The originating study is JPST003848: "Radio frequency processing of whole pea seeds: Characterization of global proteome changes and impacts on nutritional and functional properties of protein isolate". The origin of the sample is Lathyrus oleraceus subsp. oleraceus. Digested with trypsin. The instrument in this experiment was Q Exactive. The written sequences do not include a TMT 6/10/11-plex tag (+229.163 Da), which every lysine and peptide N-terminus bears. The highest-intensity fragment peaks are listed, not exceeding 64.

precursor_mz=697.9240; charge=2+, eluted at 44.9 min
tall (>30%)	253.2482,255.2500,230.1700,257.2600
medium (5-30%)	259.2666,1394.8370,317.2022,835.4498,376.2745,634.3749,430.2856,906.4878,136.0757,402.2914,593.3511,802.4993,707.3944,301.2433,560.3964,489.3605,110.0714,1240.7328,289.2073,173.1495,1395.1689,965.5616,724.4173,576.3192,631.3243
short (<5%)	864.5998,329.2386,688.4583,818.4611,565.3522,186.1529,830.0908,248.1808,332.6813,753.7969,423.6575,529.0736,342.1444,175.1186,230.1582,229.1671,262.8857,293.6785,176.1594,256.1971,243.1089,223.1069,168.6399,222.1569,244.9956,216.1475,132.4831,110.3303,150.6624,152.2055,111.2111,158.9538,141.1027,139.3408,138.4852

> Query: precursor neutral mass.
1393.833 Da. Working: subtract the proton mass 1.00728 from the m/z, then multiply by 2.

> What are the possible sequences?
SLYNQALK
ID confidence: 0.99

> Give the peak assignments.
230.17 [tag ion] | 1394.84 [precursor] | 317.20 [b1] | 835.45 [b5] | 376.27 [y1] | 430.29 [b2] | 906.49 [b6] | 136.08 [Imm-Y] | 402.29 [a2] | 593.35 [b3] | 802.50 [y5] | 707.39 [b4] | 560.40 [y3] | 489.36 [y2] | 289.21 [a1] | 965.56 [y6] | 688.46 [y4] | 565.35 [a3]

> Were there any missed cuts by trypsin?
None were missed.

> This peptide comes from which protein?
Proteasome activator subunit 4 (KIW84_054632, A0A9D4WVV0, Pisum sativum), residues 581 to 588 (shared; other genes: 1).

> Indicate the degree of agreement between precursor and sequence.
Calculated m/z 697.9240 implies an error of 0.0 ppm.

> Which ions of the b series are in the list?
b1, b2, b3, b4, b5 and b6.